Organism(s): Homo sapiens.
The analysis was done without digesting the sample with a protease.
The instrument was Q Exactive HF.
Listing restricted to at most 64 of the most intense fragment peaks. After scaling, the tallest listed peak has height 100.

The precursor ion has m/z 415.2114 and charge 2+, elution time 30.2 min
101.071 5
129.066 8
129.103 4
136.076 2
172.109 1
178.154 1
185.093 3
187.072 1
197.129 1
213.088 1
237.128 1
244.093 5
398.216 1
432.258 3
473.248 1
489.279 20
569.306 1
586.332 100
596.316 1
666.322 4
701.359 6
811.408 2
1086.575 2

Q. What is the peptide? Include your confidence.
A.
* GADPGSRGL (99%)

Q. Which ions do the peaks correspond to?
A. a2 (101.071), b2 (129.066), int(DP-CO) (185.093), int(AD) (187.072), int(DP) (213.088), b3 (244.093), int(PGSR) (398.216), y4 (432.258), y5 (489.279), y6-NH3 (569.306), y6 (586.332), y7 (701.359)

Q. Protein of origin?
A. Nicastrin (NCSTN, Q92542), residues 9 to 17.

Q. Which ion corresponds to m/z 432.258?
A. The ion at m/z 432.258 is y4, corresponding to the last 4 residues (SRGL), charge 1+.